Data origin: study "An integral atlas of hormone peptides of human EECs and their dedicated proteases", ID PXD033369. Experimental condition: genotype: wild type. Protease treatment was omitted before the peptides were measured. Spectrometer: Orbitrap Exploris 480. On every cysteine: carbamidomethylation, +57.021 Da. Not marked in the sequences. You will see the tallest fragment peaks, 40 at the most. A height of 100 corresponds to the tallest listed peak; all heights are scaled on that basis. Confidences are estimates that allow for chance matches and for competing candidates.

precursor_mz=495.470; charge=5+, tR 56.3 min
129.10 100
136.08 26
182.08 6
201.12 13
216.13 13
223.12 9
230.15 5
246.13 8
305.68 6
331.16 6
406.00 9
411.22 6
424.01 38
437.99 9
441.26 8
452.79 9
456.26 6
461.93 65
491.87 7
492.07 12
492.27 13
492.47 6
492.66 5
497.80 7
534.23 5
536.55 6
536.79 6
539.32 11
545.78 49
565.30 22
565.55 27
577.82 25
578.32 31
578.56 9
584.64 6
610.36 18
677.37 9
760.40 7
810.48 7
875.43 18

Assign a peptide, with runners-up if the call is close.
SKDLLFRDDTKCLASIAKKTY
Reliability: 0.99

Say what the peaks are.
- y1, 182.08
- y3, 411.22
- y4, 539.32
- y5, 610.36
- y5++, 305.68
- y7, 810.48
- y8++, 441.26
- y9++, 497.80
- y10++, 577.82
- y12+++, 461.93
- y17+++, 677.37
- b2, 216.13
- b3, 331.16
- b9++, 545.78
- prec-H2O^5, 491.87
- prec-NH3^5, 492.07
- int SI, 201.12
- int TK, 230.15
- int FRDD, 534.23
- imm. Y, 136.08
- prec-NH3^5 isotope, 492.27
- prec-NH3^5 2nd isotope, 492.47
- prec-NH3^5 3rd isotope, 492.66
- y10++ isotope, 578.32

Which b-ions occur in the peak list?
b2, b3 and b9.

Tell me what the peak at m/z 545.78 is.
What appears at m/z 545.78 is b9++, namely the first 9 residues (SKDLLFRDD), charge 2+.